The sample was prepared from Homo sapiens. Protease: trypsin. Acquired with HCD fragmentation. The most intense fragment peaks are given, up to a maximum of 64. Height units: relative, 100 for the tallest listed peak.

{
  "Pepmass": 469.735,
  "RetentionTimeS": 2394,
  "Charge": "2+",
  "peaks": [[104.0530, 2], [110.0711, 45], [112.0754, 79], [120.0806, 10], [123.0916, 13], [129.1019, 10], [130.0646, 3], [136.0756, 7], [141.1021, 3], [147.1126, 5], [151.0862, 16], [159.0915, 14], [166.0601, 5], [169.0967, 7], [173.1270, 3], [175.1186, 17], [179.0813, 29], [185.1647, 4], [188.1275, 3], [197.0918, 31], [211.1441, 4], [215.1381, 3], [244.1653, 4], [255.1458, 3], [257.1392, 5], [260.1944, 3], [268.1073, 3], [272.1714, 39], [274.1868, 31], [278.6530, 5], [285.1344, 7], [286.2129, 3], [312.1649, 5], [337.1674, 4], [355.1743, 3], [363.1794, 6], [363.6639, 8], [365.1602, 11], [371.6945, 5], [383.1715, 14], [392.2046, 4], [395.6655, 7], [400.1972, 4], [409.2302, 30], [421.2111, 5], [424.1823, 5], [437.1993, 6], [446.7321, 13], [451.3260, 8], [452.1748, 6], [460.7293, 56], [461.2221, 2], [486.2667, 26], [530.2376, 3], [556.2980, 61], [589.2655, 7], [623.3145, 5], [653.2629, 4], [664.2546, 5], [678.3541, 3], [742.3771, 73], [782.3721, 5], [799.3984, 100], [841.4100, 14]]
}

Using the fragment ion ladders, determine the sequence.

A precursor at m/z 469.735 with charge 2+ means a neutral mass of 937.455 Da.

y ions in order from the C-terminus, measured from water plus a proton (19.018):
y1 175.1186: +156.1008 = R
y2 272.1714: +97.0528 = P
y3 409.2302: +137.0588 = H
y4 556.2980: +147.0678 = F
y5 742.3771: +186.0791 = W
y6 799.3984: +57.0213 = G
Difference between MH+ and the last y ion: 139.06 = P with the terminal +42.01

Series: b; read from: N-terminus; start: a proton (1.007):
b(n) 197.0918: +196.0845 = a stretch of undetermined residues
b(n) 383.1715: +186.0797 = W
b(n) 530.2376: +147.0661 = F
(MH+ - H2O) less the final b ion: 390.21 = a stretch of undetermined residues

The matching peptide is (+42.01)-PGWFHPR; 937.456 Da is its calculated mass.

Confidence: near certain, 99%
Identified fragments:
  175.1186 y1
  272.1714 y2
  409.2302 y3
  556.2980 y4
  278.6530 y4(2+)
  742.3771 y5
  371.6945 y5(2+)
  799.3984 y6
  197.0918 b2
  383.1715 b3
  530.2376 b4
  255.1458 y2-17
  392.2046 y3-17
  363.1794 y5-17(2+)
  782.3721 y6-17
  179.0813 b2-18
  365.1602 b3-18
  112.0754 a1
  169.0967 a2
  355.1743 a3
  460.7293 precursor-18(2+)
  461.2221 precursor-17(2+)
  257.1392 internal FH-28
  285.1344 internal FH
  110.0711 imm H
  120.0806 imm F
  159.0915 imm W